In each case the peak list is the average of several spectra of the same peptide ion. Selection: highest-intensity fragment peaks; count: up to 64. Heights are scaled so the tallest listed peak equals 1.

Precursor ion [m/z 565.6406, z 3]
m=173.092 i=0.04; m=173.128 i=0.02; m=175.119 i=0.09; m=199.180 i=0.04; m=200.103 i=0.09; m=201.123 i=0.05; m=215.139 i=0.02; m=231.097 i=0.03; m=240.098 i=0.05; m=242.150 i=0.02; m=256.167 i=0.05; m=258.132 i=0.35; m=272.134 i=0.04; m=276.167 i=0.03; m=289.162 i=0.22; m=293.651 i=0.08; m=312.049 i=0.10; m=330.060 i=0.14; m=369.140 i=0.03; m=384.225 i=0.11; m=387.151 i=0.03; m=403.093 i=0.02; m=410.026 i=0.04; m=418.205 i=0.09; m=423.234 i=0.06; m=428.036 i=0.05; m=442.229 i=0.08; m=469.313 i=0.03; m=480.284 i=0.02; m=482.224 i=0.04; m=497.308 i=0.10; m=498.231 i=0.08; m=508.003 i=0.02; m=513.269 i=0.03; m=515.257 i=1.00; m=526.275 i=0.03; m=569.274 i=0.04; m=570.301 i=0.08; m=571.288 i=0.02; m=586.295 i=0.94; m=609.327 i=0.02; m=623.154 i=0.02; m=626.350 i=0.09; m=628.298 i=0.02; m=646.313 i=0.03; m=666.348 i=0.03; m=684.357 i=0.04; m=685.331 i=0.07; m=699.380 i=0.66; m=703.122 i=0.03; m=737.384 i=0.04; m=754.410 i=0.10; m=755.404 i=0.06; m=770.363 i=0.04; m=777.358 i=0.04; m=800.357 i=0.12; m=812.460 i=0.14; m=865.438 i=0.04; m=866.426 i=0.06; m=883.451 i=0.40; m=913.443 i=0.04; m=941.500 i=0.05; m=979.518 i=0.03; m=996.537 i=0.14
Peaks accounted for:
175.12 → y1 +R
289.16 → y2 +N
418.21 → y3 +E
515.26 → y4 +P
258.13 → y4²⁺
586.30 → y5 +A
293.65 → y5²⁺
699.38 → y6 +I
812.46 → y7 +L
941.50 → y8 +E
256.17 → b3 +ALA
384.23 → b4 +Q
497.31 → b5 +I
626.35 → b6 +E
754.41 → b7 +Q
883.45 → b8 +E
996.54 → b9 +L
272.13 → y2-NH3
498.23 → y4-NH3
569.27 → y5-NH3
526.28 → y9-H2O²⁺
480.28 → b5-NH3
609.33 → b6-NH3
737.38 → b7-NH3
865.44 → b8-H2O
866.43 → b8-NH3
979.52 → b9-NH3
469.31 → a5
200.10 → internal-AQ
242.15 → internal-QI
369.14 → internal-EQE-H2O
387.15 → internal-EQE
442.23 → internal-AQIE
755.40 → b7+i
Best match: ALAQIEQELIAPENR
Confidence: 99%
Molecular formula: C73H123N21O25
Protein match: D-tagatose-1,6-bisphosphate aldolase subunit GatZ (gatZ, P0C8J8)
Protein positions: 294-308
Species: Escherichia coli

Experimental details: Derived from Escherichia coli. Fragmented using HCD.